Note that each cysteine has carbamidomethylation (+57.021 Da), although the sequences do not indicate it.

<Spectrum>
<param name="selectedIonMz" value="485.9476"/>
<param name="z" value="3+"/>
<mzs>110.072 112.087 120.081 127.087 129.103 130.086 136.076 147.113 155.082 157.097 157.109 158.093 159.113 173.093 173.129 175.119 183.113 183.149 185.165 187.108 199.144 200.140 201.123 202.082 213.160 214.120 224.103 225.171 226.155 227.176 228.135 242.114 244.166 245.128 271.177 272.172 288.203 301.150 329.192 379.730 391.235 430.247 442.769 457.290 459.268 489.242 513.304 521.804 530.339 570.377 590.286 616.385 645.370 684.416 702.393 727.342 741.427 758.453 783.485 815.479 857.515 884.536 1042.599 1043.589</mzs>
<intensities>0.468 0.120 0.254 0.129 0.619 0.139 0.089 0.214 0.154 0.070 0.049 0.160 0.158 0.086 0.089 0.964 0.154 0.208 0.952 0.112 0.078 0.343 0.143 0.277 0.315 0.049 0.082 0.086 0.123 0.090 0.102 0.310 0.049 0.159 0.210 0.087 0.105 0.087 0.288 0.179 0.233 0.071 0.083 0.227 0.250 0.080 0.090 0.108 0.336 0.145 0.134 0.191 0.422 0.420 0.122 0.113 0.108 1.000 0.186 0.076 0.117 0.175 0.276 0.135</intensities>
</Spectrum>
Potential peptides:
  VSNIGTTVNIKGPR [99%]
Monoisotopic mass: 1454.8205 Da | Backbone bonds with an ion: 11 of 13 | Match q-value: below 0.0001 | From protein: RNA binding effector protein Scp160 (NCU03897, V5IM50) | Protein's organism: Neurospora crassa | Neutral mass: 1454.821 Da | Order not shown by the fragments: V1-S2, G5-T6
Fragment assignments:
* 175.119 = y1 +R
* 272.172 = y2 +P
* 329.192 = y3 +G
* 457.290 = y4 +K
* 570.377 = y5 +I
* 684.416 = y6 +N
* 783.485 = y7 +V
* 884.536 = y8 +T
* 442.769 = y8²⁺
* 1042.599 = y10 +GT
* 521.804 = y10²⁺
* 187.108 = b2 +VS
* 301.150 = b3 +N
* 157.109 = y1-H2O
* 158.093 = y1-NH3
* 159.113 = a2
* 112.087 = immonium R-NH3

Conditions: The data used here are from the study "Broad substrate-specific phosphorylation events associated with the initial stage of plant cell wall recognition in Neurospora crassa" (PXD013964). This sample is of Neurospora crassa origin. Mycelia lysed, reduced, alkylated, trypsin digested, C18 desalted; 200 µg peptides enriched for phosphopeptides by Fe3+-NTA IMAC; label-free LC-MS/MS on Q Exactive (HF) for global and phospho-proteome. Conditions of this sample: strain: FGSC 2489; genotype: wild type; medium: Vogel's salts, pre-grown on 2% sucrose; treatment: D-galacturonic acid + L-rhamnose; dose: 1 mM each; time: 2 minute. Proteins were subjected to digestion with trypsin.